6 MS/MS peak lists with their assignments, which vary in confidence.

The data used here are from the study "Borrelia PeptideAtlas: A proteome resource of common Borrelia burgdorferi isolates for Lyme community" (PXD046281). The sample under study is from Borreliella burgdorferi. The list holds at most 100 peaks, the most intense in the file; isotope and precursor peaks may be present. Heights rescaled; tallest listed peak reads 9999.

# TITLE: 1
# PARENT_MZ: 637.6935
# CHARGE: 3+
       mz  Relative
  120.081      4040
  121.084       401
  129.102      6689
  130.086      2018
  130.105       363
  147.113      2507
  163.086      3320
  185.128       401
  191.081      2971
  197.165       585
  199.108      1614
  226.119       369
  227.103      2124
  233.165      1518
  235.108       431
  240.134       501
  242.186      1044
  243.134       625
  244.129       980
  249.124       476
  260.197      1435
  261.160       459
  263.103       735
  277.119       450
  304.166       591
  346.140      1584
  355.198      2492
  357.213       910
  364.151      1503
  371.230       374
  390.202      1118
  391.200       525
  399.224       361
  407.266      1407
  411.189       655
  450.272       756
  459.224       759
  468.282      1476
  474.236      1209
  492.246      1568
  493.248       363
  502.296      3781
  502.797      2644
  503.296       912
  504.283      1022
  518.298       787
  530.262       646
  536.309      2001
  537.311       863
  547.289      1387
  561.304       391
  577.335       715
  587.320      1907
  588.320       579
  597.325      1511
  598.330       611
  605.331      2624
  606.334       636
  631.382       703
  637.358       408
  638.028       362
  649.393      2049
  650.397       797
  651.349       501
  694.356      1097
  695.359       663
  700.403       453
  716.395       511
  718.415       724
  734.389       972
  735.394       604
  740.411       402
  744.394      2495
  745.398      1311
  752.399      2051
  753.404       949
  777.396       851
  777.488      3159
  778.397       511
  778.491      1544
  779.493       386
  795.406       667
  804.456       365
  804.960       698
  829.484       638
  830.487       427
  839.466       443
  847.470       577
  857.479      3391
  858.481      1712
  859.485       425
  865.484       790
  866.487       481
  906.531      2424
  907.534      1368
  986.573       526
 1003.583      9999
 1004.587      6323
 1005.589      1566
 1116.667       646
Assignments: y1 +K 147.113, y2 +L 260.197, y3 +F 407.266, y4 +E 536.309, y5 +I 649.393, y6 +K 777.488, y7 +E 906.531, y8 +P 1003.583, y8 2+ 502.296, y9 +I 1116.667, y12 2+ +DFT 740.411, y13 2+ +K 804.456, y1-H2O 129.102, y1-NH3 130.086, y2-H2O 242.186, y4-H2O 518.298, y5-H2O 631.382, precursor 3+ 637.358, int. DFT-H2O 346.140, int. PEK 355.198, int. LKD 357.213, int. DFT 364.151, int. EKI 371.230, int. IEF 390.202, int. KDF 391.200, int. IPEK 468.282, int. KDFT 492.246, int. LKDF 504.283, int. PEKIE 597.325, int. PEKIEF 744.394, F immonium 120.081, F immonium 13C 121.084, y1-H2O 13C 130.105, int. KDFT 13C 493.248, y8 2+ 13C 502.797, y8 2+ 13C2 503.296, y4 13C 537.311, int. PEKIE 13C 598.330, y5 13C 650.397, int. PEKIEF 13C 745.398, y6 13C 778.491, y6 13C2 779.493, y13 2+ 13C 804.960, y7 13C 907.534, y8 13C 1004.587, y8 13C2 1005.589
Best match: (+42.01)-FLKDFTIPEKIEFLK with an M+1 precursor
Est. probability: 99%
Also possible: n/a

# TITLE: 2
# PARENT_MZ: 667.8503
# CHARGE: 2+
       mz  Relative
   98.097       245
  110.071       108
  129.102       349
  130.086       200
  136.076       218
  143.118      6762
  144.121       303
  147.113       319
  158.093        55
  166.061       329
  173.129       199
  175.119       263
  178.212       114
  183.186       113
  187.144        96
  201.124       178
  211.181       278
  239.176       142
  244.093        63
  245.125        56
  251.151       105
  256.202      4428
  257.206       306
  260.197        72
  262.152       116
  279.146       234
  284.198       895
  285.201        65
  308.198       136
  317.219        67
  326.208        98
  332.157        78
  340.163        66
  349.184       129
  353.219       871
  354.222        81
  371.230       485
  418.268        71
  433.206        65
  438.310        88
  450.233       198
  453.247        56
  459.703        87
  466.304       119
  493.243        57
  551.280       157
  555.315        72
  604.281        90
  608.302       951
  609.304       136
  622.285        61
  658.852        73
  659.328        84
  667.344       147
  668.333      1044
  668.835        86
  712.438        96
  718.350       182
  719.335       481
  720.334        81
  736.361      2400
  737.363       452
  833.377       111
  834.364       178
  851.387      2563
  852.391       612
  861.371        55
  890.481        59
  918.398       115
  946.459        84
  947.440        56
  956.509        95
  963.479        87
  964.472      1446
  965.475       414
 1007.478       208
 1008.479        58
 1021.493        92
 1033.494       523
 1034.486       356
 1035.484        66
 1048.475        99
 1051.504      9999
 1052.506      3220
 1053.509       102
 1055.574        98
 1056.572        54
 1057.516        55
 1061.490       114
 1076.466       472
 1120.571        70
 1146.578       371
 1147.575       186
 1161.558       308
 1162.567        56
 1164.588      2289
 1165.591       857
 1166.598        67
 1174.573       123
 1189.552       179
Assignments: none
Best match: no reliable match

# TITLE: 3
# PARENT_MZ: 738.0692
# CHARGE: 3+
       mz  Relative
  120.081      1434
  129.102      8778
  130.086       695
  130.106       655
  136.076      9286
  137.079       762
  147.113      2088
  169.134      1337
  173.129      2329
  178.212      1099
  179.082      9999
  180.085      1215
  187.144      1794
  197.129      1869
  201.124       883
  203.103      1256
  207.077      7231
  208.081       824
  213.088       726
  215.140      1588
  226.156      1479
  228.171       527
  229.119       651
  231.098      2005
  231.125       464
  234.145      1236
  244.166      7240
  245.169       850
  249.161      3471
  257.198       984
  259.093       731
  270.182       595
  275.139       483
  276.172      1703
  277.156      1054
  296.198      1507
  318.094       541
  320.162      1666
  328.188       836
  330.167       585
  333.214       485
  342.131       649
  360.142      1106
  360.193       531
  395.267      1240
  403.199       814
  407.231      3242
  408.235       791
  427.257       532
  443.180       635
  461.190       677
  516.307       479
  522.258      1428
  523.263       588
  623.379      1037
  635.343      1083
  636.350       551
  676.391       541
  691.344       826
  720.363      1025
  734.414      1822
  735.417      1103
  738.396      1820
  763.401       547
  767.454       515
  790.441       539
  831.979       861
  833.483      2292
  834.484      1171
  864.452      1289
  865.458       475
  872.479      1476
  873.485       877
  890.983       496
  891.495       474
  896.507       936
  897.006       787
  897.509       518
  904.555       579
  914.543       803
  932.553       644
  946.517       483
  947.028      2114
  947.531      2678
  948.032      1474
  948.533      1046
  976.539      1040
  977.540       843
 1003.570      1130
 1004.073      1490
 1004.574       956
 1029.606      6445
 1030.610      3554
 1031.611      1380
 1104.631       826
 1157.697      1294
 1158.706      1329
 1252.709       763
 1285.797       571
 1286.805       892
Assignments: y1 +K 147.113, y2 +P 244.166, y3 +Y 407.231, y4 +D 522.258, y5 +I 635.343, y6 +V 734.414, y7 +V 833.483, y8 +V 932.553, y9 +P 1029.606, y10 +K 1157.697, y11 +K 1285.797, y13 2+ +TF 767.454, y14 2+ +E 831.979, y15 2+ +E 896.507, y16 2+ +T 947.028, y17 2+ +L 1003.570, y1-H2O 129.102, y1-NH3 130.086, y2-H2O 226.156, y8-H2O 914.543, int. PVV 296.198, int. VID 328.188, int. TEE-H2O 342.131, int. TEE 360.142, int. PVVV 395.267, int. VVID 427.257, int. TEET 461.190, int. PVVVID 623.379, F immonium 120.081, Y immonium 136.076, y1-H2O 13C 130.106, Y immonium 13C 137.079, y2 13C 245.169, y3 13C 408.235, y4 13C 523.263, y5 13C 636.350, y6 13C 735.417, y7 13C 834.484, y15 2+ 13C 897.006, y15 2+ 13C2 897.509, y16 2+ 13C 947.531, y16 2+ 13C2 948.032, y16 2+ 13C3 948.533, y17 2+ 13C 1004.073, y17 2+ 13C2 1004.574, y9 13C 1030.610, y9 13C2 1031.611, y10 13C 1158.706, y11 13C 1286.805
Best match: (+42.01)-YLTEETFKKPVVVIDYPK with an M+1 precursor
Est. probability: 99%
Also possible: n/a

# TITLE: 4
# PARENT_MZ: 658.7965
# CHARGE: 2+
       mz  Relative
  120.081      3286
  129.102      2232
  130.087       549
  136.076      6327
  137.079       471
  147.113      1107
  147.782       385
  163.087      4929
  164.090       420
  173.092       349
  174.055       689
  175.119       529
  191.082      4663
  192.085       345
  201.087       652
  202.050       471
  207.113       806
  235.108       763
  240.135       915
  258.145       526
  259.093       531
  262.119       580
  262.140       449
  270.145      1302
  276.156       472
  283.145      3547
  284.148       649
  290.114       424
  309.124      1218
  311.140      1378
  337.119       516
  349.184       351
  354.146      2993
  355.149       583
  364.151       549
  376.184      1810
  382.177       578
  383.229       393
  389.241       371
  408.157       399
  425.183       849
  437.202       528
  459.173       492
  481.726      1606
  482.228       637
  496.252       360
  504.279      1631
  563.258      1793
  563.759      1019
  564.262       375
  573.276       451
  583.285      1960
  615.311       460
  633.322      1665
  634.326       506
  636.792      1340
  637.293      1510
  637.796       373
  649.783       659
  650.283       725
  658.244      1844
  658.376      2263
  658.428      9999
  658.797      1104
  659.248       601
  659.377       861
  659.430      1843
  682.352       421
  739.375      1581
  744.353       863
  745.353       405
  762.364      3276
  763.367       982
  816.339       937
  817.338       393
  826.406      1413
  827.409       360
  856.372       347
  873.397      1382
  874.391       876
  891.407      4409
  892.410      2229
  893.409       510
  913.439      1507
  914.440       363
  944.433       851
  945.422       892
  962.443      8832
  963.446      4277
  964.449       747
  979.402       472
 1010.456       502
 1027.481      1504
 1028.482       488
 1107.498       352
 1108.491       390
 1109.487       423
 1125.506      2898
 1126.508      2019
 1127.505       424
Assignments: y1 +K 147.113, y2 +D 262.140, y3 +N 376.184, y4 +K 504.279, y5 +E 633.322, y6 +E 762.364, y7 +E 891.407, y8 +A 962.443, y8 2+ 481.726, y9 +Y 1125.506, y9 2+ 563.258, y1-H2O 129.102, y1-NH3 130.087, y5-H2O 615.311, y6-H2O 744.353, y7-H2O 873.397, y7-H2O 2+ 437.202, y8-H2O 944.433, y8-NH3 945.422, y9-H2O 1107.498, y9-NH3 1108.491, int. AE-CO 173.092, int. AE 201.087, int. YA-CO 207.113, int. YA 235.108, int. EK-H2O 240.135, int. EK 258.145, int. EE 259.093, int. YAE 364.151, int. AEEE 459.173, F immonium 120.081, Y immonium 136.076, Y immonium 13C 137.079, y8 2+ 13C 482.228, y9 2+ 13C 563.759, y9 2+ 13C2 564.262, y5 13C 634.326, y6-H2O 13C 745.353, y6 13C 763.367, y7-H2O 13C 874.391, y7 13C 892.410, y7 13C2 893.409, y8 13C 963.446, y8 13C2 964.449, y9-NH3 13C 1109.487, y9 13C 1126.508, y9 13C2 1127.505
Best match: (+42.01)-FYAEEEKNDK with an M+2 precursor
Est. probability: 99%
Also possible: n/a

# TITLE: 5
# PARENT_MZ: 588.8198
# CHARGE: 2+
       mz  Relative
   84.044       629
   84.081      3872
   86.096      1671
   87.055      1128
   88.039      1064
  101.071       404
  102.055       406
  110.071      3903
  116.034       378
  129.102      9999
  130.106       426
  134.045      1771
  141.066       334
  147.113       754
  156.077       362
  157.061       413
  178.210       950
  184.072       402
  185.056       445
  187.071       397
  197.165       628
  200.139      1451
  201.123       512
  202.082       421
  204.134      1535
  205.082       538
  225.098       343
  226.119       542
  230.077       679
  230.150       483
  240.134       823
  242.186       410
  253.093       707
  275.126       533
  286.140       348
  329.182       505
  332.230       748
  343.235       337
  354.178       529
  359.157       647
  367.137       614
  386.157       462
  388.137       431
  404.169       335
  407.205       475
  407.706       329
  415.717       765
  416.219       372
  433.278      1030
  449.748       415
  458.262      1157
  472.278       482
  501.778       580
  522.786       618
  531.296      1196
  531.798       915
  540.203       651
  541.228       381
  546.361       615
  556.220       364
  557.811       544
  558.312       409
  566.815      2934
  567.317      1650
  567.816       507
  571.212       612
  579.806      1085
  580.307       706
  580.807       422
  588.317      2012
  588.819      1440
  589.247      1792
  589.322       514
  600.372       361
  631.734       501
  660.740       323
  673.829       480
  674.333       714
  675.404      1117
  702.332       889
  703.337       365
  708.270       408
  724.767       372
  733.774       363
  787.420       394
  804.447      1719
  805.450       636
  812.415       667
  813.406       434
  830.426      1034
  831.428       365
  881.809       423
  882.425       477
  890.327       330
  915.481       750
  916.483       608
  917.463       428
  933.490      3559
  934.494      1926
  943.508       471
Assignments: y1 +K 147.113, y2 +G 204.134, y3 +K 332.230, y4 +T 433.278, y5 +I 546.361, y6 +E 675.404, y7 +E 804.447, y8 +E 933.490, y9 2+ +K 531.296, y1-H2O 129.102, y7-NH3 787.420, y8-H2O 915.481, y9-NH3 2+ 522.786, int. ITK 343.235, int. EEE 388.137, int. EITK 472.278, E-H2O immonium 84.044, K-NH3 immonium 84.081, L/I immonium 86.096, E immonium 102.055, y1-H2O 13C 130.106, y9 2+ 13C 531.798, y7 13C 805.450, y8-H2O 13C 916.483, y8 13C 934.494
Best match: (+42.01)-AKEEEITKGK with an M+2 precursor
Est. probability: 99%
Also possible: n/a

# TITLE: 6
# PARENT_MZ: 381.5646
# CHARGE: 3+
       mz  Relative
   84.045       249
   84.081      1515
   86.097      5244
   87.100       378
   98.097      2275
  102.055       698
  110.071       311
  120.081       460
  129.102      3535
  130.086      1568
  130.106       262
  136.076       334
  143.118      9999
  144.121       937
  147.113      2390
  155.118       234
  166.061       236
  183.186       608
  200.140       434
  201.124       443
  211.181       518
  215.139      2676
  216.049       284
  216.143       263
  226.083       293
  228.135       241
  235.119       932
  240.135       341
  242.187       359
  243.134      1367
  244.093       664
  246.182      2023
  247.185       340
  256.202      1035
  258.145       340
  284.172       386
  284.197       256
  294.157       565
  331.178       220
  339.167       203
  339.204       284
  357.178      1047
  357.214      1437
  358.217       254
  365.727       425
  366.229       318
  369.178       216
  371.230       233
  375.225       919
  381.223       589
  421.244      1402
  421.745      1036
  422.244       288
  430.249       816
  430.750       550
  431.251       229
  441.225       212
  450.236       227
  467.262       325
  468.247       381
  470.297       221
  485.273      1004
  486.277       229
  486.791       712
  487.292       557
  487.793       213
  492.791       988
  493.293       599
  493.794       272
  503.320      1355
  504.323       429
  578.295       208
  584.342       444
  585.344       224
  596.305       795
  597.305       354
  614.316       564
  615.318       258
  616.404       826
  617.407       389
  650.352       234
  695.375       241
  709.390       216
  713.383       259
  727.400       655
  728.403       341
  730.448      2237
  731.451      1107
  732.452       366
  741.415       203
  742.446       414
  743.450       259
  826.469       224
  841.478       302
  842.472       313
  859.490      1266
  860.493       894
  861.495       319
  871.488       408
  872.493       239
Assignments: y1 +K 147.113, y2 +V 246.182, y3 +E 375.225, y5 +KL 616.404, y8 +AN(+0.98)G 859.490, y8 2+ 430.249, y9 2+ +L 486.791, b2 +(+42.01)-KL 284.197, y1-H2O 129.102, y1-NH3 130.086, y3-H2O 357.214, y4-H2O 470.297, y8-H2O 841.478, y8-H2O 2+ 421.244, a1 143.118, a2 256.202, int. LE-CO 215.139, int. KL 242.187, int. LE 243.134, int. AN(+0.98)G 244.093, int. LAN(+0.98)G 357.178, int. KLE 371.230, E-H2O immonium 84.045, K-NH3 immonium 84.081, L/I immonium 86.097, E immonium 102.055, L/I immonium 13C 87.100, y1-H2O 13C 130.106, a1 13C 144.121, int. LE-CO 13C 216.143, y2 13C 247.185, y3-H2O 13C 358.217, y8-H2O 2+ 13C 421.745, y8-H2O 2+ 13C2 422.244, y8 2+ 13C 430.750, y8 2+ 13C2 431.251, y9 2+ 13C 487.292, y9 2+ 13C2 487.793, y5 13C 617.407, y8-H2O 13C 842.472, y8 13C 860.493, y8 13C2 861.495
Best match: (+42.01)-KLAN(+0.98)GKLEVK
Est. probability: 98%
Also possible: n/a